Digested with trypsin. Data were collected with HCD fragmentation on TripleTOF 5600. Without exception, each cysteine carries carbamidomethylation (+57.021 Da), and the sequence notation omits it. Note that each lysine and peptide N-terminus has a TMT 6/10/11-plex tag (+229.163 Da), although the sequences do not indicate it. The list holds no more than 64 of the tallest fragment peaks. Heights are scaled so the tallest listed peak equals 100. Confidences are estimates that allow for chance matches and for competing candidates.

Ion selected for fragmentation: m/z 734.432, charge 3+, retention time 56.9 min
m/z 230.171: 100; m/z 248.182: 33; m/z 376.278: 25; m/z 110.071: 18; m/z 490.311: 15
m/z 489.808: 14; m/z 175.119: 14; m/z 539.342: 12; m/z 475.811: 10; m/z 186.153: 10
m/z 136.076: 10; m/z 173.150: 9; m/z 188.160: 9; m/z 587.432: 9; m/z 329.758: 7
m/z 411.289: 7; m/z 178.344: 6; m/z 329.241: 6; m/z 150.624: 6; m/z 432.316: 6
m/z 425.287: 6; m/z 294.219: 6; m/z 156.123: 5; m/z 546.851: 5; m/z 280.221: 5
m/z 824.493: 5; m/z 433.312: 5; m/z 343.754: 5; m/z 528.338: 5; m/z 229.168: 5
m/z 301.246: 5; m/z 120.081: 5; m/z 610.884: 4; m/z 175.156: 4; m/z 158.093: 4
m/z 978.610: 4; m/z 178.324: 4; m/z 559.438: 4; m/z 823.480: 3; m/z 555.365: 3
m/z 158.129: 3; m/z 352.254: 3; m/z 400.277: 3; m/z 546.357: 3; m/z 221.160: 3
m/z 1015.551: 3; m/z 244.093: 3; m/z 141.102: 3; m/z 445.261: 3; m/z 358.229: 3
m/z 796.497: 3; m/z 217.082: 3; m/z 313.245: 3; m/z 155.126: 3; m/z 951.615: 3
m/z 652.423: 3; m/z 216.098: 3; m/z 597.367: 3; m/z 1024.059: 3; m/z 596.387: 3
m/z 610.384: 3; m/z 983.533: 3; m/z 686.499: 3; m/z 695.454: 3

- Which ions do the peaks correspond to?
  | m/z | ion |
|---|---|
| 376.278 | y1 |
| 539.342 | y2 |
| 652.423 | y3 |
| 587.432 | b1 |
| 294.219 | b1^2 |
| 686.499 | b2 |
| 343.754 | b2^2 |
| 425.287 | b3^2 |
| 978.610 | b4 |
| 489.808 | b4^2 |
| 610.384 | b6^2 |
| 559.438 | a1 |
| 136.076 | Imm-Y |
| 230.171 | intact tag |
| 490.311 | b4^2+i |

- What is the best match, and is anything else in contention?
  KVYELQSENLYK
Chance of being right: 0.99